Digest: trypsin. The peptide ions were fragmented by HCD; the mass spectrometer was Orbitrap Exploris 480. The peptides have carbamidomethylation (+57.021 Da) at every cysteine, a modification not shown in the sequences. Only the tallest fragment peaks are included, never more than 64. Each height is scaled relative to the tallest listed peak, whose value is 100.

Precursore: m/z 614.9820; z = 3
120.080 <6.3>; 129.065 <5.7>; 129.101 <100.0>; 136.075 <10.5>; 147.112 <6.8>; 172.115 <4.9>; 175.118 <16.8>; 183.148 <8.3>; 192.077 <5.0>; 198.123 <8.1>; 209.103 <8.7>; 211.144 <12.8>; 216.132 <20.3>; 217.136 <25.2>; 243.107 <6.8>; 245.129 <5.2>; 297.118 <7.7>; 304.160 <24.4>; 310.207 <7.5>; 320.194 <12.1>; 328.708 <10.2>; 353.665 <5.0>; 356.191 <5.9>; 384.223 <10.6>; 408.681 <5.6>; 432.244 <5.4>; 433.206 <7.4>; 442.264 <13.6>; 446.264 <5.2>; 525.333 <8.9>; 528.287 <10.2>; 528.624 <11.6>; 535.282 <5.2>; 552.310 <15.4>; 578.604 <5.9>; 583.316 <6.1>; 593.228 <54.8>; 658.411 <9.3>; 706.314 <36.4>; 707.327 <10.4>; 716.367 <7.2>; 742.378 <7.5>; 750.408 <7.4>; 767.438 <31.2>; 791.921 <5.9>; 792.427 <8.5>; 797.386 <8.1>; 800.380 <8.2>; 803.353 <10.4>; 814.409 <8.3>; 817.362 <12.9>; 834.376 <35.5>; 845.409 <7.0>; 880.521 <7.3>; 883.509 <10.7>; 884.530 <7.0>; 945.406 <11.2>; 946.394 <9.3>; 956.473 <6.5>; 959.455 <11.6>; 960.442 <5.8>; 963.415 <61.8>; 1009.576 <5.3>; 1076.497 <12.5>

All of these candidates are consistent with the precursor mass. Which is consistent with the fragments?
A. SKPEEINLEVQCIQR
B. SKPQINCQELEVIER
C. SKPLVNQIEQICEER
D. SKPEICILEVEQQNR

Which one? C, SKPLVNQIEQICEER.

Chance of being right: 99%
Matched peaks: 175.12 [y1]; 183.15 [int(PL-28)]; 198.12 [b2-18]; 211.14 [int(PL)]; 216.13 [b2]; 243.11 [int(NQ)]; 297.12 [y4^2]; 304.16 [y2]; 320.19 [b6^2]; 353.67 [y5^2]; 356.19 [int(NQI)]; 384.22 [b7^2]; 408.68 [y6-18^2]; 432.24 [b8-17^2]; 433.21 [y3]; 525.33 [b5]; 552.31 [int(PLVNQ)]; 593.23 [y4]; 706.31 [y5]; 750.41 [b7-17]; 767.44 [b7]; 814.41 [y13^2]; 817.36 [y6-17]; 834.38 [y6]; 880.52 [b8]; 945.41 [y7-18]; 946.39 [y7-17]; 963.42 [y7]; 1009.58 [b9]; 1076.50 [y8]